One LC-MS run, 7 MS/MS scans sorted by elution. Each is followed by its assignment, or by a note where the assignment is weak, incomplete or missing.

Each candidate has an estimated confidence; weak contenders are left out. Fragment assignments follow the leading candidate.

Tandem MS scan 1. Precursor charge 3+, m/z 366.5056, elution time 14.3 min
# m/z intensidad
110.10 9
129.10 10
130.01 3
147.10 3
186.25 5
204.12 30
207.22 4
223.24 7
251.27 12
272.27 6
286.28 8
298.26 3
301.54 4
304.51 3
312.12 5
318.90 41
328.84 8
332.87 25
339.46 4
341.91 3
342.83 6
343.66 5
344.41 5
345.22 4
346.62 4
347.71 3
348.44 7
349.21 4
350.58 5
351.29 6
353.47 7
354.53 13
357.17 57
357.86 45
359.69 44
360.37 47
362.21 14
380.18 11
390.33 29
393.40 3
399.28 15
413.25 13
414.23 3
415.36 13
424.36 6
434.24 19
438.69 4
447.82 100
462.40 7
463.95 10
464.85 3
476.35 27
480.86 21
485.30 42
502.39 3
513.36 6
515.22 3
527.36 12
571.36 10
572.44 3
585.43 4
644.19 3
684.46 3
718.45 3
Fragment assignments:
y1 147.10
y2 204.12
y3 318.90
y4 434.24
y5 571.36
y5(2+) 286.28
y6 718.45
y6(2+) 359.69
y7(2+) 424.36
y8(2+) 480.86
b2 251.27
b3 380.18
b4 527.36
b5(2+) 332.87
b6(2+) 390.33
b7(2+) 447.82
b8(2+) 476.35
y1-H2O 129.10
y7-H2O(2+) 415.36
b3-H2O 362.21
a2 223.24
immonium H 110.10
y5+i 572.44
Best candidate: HIEFHDN[Deamidated]GK
Conf.: 99%
Formula: C48H68N14O16
Bonds covered: 8 of 8
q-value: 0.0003
Precursor neutral mass: 1096.495 Da

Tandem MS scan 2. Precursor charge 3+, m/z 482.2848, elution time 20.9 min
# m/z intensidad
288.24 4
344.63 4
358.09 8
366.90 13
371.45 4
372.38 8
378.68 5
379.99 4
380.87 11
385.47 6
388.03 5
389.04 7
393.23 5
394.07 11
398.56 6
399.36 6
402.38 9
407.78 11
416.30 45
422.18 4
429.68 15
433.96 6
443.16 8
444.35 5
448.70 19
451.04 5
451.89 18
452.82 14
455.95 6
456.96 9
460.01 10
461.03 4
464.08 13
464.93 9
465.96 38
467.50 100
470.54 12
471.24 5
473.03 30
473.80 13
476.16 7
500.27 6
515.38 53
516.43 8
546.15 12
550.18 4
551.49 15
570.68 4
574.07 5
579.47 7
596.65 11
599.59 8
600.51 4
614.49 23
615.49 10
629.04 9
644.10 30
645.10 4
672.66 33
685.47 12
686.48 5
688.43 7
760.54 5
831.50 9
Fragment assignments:
y2 288.24
y3 416.30
y4 515.38
y5 614.49
y6 685.47
y8(2+) 473.03
y9(2+) 551.49
y10(2+) 644.10
y11(2+) 672.66
b4 500.27
b6 760.54
b6(2+) 380.87
b7 831.50
b8(2+) 465.96
b8-H2O(2+) 456.96
y4+i 516.43
y5+i 615.49
y6+i 686.48
Best candidate: TGK[Carbamidomethyl]RPYAVVQLR
Conf.: 40%
Other contenders: [Carbamidomethyl]-TGKRPYAVVQLR - 30%
These differ only in where the modification sits.
Precursor neutral mass: 1443.833 Da

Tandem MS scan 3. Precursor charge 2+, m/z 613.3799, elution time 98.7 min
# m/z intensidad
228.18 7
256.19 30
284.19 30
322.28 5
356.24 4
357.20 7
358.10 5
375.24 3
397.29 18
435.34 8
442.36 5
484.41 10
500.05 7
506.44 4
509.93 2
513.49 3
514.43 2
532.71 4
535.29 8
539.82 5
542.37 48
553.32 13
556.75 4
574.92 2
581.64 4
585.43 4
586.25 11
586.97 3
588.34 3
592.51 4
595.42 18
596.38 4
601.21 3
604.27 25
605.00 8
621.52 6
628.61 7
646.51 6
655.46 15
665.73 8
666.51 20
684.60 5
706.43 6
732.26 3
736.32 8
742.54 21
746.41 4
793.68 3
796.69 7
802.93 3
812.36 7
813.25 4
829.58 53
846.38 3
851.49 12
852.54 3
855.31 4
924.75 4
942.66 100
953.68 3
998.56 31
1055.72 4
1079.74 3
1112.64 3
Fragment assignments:
y6 542.37
y7 655.46
y8 742.54
y9 829.58
y10 942.66
y11 1055.72
b2 284.19
b3 397.29
b4 484.41
b6 684.60
b11 1079.74
y2-H2O 228.18
b5-H2O 553.32
b6-H2O 666.51
a2 256.19
prec-H2O(2+) 604.27
Best candidate: [Carbamidomethyl]-ILLSSLPGAAVK
Conf.: 50%
Precursor neutral mass: 1224.745 Da

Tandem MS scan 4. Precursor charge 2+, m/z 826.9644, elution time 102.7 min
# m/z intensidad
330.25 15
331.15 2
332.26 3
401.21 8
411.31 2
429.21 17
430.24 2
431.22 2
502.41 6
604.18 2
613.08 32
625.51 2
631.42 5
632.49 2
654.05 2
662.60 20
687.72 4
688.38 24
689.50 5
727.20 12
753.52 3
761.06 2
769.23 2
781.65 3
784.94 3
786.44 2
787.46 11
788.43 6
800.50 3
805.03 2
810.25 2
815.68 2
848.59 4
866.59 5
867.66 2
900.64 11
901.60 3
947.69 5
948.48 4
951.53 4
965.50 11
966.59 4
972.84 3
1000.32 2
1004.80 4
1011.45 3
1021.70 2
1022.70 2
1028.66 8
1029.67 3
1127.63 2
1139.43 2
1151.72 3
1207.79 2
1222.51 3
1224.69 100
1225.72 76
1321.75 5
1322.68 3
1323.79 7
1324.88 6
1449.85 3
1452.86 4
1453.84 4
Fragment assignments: nothing assigned
Best candidate: not identified
Precursor neutral mass: 1651.914 Da

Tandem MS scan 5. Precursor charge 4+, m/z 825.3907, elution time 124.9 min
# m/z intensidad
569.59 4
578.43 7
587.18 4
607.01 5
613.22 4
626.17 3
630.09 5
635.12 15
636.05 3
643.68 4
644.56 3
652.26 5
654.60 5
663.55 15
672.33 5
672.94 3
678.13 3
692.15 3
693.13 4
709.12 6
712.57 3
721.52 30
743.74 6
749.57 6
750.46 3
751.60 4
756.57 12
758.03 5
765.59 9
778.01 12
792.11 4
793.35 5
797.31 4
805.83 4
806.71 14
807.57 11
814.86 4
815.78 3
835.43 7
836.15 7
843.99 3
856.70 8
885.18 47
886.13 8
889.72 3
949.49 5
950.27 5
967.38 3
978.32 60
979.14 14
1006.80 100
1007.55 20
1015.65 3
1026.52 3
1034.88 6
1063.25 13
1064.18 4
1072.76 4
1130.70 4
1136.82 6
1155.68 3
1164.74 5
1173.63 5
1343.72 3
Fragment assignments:
y14(2+) 885.18
y15(2+) 978.32
y16(2+) 1006.80
y17(2+) 1063.25
b11 1026.52
b12 1173.63
b14 1343.72
b15(2+) 765.59
y6-H2O 835.43
b14-H2O(2+) 663.55
b15-H2O(2+) 756.57
Best candidate: TIHEGTGAGSDFLGWVDLPVDYDK[Carboxymethyl]EEFSR
Conf.: 35%
Precursor neutral mass: 3297.534 Da

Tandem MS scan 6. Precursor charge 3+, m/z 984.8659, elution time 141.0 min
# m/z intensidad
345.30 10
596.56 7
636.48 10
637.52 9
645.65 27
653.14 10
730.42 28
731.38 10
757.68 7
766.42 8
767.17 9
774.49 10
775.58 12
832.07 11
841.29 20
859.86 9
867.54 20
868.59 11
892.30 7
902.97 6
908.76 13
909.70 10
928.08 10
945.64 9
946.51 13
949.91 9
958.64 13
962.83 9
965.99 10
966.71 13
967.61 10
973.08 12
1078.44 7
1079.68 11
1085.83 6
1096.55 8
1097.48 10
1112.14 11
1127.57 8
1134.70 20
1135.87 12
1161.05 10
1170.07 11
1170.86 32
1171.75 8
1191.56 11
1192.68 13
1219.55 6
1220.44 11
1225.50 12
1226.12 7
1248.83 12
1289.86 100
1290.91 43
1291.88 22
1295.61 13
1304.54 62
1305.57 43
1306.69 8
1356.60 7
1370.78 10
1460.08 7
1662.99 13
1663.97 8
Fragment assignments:
y3 345.30
y8 730.42
y9 867.54
y11 1079.68
y13 1289.86
y13(2+) 645.65
y15 1460.08
y20(2+) 965.99
y24(2+) 1225.50
b20(2+) 1112.14
b23(2+) 1219.55
b25(2+) 1304.54
b14-H2O(2+) 767.17
y12 or b10 1192.68
y8+i 731.38
y9+i 868.59
y13+i 1290.91
Best candidate: LGFK[Carboxymethyl]EMEEIGLSTGLPLVLHGGTGIPTK
Conf.: 70%
Precursor neutral mass: 2951.576 Da

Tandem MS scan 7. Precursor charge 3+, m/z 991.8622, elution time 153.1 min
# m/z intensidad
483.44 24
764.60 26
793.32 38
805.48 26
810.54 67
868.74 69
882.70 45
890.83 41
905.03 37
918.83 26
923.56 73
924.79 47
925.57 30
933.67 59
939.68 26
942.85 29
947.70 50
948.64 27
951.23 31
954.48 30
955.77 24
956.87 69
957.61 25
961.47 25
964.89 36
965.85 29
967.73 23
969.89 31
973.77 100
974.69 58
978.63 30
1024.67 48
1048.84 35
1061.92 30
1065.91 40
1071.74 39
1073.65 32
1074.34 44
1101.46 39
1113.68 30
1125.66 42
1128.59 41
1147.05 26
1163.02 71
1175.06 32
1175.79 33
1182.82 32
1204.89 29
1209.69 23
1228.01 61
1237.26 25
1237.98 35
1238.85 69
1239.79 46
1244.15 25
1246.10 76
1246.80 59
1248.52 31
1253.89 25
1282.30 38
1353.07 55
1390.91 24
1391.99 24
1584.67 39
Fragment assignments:
y7 810.54
y8 923.56
y9 1024.67
y10 1125.66
y11 1238.85
y16(2+) 890.83
y19(2+) 1061.92
y23(2+) 1246.10
y25(2+) 1353.07
b4 483.44
b7 764.60
b16(2+) 868.74
b22(2+) 1175.06
b24(2+) 1282.30
y23-H2O(2+) 1237.26
b13-H2O 1390.91
y11+i 1239.79
Best candidate: [Carbamidomethyl]-LVNVPALSDVETINNVLTTLNADVTYK
Conf.: 30%
Precursor neutral mass: 2972.565 Da

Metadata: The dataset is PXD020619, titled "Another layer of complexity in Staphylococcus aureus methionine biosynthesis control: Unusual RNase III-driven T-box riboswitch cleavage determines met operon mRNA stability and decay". Sample from Staphylococcus aureus subsp. aureus str. Newman. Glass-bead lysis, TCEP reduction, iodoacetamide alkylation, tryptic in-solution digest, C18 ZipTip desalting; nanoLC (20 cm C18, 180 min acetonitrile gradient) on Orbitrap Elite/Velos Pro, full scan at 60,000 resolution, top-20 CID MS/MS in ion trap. Sample details: strain: Newman; material: cells; medium: chemically defined medium without methionine; treatment: methionine addition after methionine deprivation; dose: 10 mM methionine; time: 240 min after methionine addition; method: Orbitrap Elite, label-free. The protein sample was treated with trypsin for digestion. The fragments were produced by CID. Fragments were measured at unit resolution, so match them within 0.5 m/z.